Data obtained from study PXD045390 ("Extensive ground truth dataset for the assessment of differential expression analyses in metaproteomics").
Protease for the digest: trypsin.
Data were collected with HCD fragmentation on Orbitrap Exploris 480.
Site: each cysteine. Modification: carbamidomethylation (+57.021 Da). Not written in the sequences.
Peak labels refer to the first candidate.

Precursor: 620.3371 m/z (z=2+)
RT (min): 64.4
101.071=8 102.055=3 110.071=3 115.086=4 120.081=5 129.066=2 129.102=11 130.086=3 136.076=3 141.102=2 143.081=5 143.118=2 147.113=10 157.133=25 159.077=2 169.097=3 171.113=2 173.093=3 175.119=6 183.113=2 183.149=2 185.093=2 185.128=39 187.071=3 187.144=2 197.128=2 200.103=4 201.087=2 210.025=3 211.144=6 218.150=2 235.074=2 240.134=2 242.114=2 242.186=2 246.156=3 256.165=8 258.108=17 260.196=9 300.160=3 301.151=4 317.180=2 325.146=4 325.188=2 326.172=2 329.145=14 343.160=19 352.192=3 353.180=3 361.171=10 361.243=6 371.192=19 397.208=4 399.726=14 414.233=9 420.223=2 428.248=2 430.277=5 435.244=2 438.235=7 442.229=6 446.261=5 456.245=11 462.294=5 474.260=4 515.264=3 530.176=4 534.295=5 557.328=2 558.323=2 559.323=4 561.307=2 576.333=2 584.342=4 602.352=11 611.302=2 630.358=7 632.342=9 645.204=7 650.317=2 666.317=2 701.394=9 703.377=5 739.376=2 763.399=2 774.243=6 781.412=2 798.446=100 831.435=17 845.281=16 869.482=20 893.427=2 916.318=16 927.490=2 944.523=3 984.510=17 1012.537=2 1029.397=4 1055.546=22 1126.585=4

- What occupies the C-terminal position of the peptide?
  R = arginine.

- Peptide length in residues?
  13 residues long.

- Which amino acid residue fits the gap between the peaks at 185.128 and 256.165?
  The separation is 71.037, consistent with alanine (A) at residue mass 71.037.

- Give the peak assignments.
  * 102.055 = imm(E)
* 115.086 = int. AA-28
* 141.102 = int. AP-28
* 143.081 = int. AA
* 157.133 = a_2
* 159.077 = int. AD-28
* 169.097 = int. AP
* 173.093 = int. AE-28
* 175.119 = y_1
* 185.128 = b_2
* 187.071 = int. AD
* 201.087 = int. AE
* 240.134 = int. APA
* 246.156 = y_2
* 256.165 = b_3
* 258.108 = int. AAD
* 329.145 = int. AADA
* 343.160 = int. AAEA
* 353.180 = b_4-18
* 371.192 = b_4
* 399.726 = y_8(2+)
* 414.233 = a_5
* 430.277 = y_4
* 435.244 = y_9(2+)
* 442.229 = b_5
* 559.323 = y_5
* 630.358 = y_6
* 701.394 = y_7
* 781.412 = y_8-17
* 798.446 = y_8
* 869.482 = y_9
* 984.510 = y_10
* 1055.546 = y_11
* 1126.585 = y_12

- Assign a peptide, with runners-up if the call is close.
  * LAADAPAAEAIAR [99%]

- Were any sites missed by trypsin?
  Missed sites: 0.

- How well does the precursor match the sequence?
  The calculated m/z equals 620.3382; accordingly, the error equals -1.8 ppm.

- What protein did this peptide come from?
  ATP-binding component of ABC transporter (RL1004, Q1MKK4, Rhizobium johnstonii), residues 211 to 223; the same sequence is also encoded elsewhere (other genes: 11).

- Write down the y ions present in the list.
  y1, y2, y4, y5, y6, y7, y8, y9, y10, y11 and y12.